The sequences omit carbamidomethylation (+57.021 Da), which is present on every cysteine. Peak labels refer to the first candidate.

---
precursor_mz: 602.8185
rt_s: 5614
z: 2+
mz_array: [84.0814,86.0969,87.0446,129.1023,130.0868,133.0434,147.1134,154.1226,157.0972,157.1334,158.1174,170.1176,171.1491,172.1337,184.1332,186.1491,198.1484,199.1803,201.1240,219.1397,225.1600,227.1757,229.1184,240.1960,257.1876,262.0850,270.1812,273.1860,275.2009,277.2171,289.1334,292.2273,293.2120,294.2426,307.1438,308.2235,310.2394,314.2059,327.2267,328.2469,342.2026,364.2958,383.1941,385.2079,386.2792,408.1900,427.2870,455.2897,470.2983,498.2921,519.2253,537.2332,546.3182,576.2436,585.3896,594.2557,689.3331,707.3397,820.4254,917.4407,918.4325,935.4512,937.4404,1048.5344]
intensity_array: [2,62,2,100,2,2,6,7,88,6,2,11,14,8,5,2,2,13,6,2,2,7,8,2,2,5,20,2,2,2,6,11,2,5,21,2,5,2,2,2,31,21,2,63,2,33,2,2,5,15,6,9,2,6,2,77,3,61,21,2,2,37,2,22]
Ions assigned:
y1 147.1134
y2 307.1438
y3 408.1900
y4 537.2332
y5 594.2557
y6 707.3397
y7 820.4254
y8 935.4512
y9 1048.5344
b1 157.0972
b2 270.1812
b3 385.2079
b4 498.2921
y1-NH3 130.0868
y2-H2O 289.1334
y4-H2O 519.2253
y5-H2O 576.2436
y6-H2O 689.3331
y8-H2O 917.4407
y8-NH3 918.4325
a1 129.1023
a4 470.2983
int IL-CO 199.1803
int LD-CO 201.1240
int IL 227.1757
int LD 229.1184
int TC 262.0850
int LDI 342.2026
int LDIL 455.2897
imm. K-NH3 84.0814
imm. L/I 86.0969
imm. C(cam) 133.0434
Hits:
1. (carb)-ILDILGETCK: confident
Modified residues: carbamylation on the N-terminus
Formula: C51H89N13O18S
Calculated monoisotopic mass: 1203.6169 Da
Order taken from the database: none

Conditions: This one is from Homo sapiens. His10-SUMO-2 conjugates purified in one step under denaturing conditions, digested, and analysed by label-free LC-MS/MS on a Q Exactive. Experimental condition: strain: U2OS; treatment: hydroxyurea; time: 24 h; extract: His10-SUMO-2 conjugate purification (denaturing). The proteins underwent trypsin digestion. The technique used to fragment the peptides was HCD.